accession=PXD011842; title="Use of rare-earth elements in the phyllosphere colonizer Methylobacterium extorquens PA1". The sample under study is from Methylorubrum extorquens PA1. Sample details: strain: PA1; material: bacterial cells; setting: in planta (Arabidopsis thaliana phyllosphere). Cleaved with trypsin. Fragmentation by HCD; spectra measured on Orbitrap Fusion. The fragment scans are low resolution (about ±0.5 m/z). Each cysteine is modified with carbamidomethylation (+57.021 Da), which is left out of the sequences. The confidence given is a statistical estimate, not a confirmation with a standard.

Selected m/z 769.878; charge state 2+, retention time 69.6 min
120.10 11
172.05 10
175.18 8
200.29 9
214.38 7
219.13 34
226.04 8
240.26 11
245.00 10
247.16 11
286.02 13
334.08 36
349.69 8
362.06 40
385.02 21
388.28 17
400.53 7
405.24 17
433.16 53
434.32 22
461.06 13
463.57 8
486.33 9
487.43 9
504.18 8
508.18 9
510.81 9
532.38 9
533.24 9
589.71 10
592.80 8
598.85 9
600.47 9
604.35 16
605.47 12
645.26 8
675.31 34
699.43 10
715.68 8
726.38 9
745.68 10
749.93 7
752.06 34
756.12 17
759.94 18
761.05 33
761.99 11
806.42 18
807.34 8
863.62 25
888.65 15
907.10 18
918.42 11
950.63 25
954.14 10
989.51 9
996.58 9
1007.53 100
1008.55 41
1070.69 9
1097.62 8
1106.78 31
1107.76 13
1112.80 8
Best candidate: VFDAVGSGMAGLQMR
Confidence in the match: very high, 99%
Alternative assignments: none in contention
PTMs: none
Calculated monoisotopic mass: 1537.7381 Da
Explained intensity: 54%
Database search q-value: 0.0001
Precursor neutral mass: 1537.741 Da
Residues the ladder does not order: V1-F2, G11-M14
Ion assignments:
120.10	immonium F
175.18	y1
219.13	a2
247.16	b2
334.08	a3
362.06	b3
405.24	a4
433.16	b4
532.38	b5
604.35	y5
675.31	y6
761.05	precursor-H2O 2+
806.42	y7
807.34	y7 13C
863.62	y8
950.63	y9
989.51	y10-H2O
1007.53	y10
1008.55	y10 13C
1106.78	y11
1107.76	y11 13C